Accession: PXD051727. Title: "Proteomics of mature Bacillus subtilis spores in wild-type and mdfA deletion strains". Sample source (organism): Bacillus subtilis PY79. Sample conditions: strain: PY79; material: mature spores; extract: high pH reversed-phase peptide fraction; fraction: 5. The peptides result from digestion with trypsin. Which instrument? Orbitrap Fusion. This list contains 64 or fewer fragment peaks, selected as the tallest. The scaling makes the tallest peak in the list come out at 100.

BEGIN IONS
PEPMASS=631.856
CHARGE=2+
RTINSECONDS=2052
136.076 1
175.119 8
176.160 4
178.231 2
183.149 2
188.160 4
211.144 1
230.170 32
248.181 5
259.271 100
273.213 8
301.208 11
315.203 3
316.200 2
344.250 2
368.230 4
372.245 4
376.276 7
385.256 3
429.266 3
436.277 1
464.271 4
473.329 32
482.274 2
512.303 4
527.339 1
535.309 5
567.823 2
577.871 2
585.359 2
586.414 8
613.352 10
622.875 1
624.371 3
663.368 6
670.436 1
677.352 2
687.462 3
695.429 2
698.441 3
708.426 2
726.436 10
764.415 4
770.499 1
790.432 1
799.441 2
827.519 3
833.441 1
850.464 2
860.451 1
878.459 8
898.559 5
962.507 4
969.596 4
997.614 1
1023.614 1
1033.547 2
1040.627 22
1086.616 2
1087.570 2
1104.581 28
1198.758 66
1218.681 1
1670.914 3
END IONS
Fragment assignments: 175.119 y1 +R | 385.256 y3 +PL | 799.441 y7 | 962.507 y8 +Y | 301.208 b1 +[TMT6plex]-A | 464.271 b2 +Y | 535.309 b3 +A | 663.368 b4 +Q | 764.415 b5 +T | 878.459 b6 +N | 368.230 y3-NH3 | 482.274 y4-NH3 | 860.451 b6-H2O | 273.213 a1 | 436.277 a2 | 850.464 a6 | 136.076 imm(Y) | 230.170 cleaved tag
Suggested sequence: [TMT6plex]-AYAQTNPLR [very high, 99%]
Theoretical neutral mass: 1261.6982 Da
Matched intensity: 22%
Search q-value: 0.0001
Source protein: Protein translocase subunit SecA (secA, P28366)
Residues: 742-750
Protein's organism: Bacillus subtilis
Precursor neutral mass: 1261.697 Da
Order not shown by the fragments: P7-L8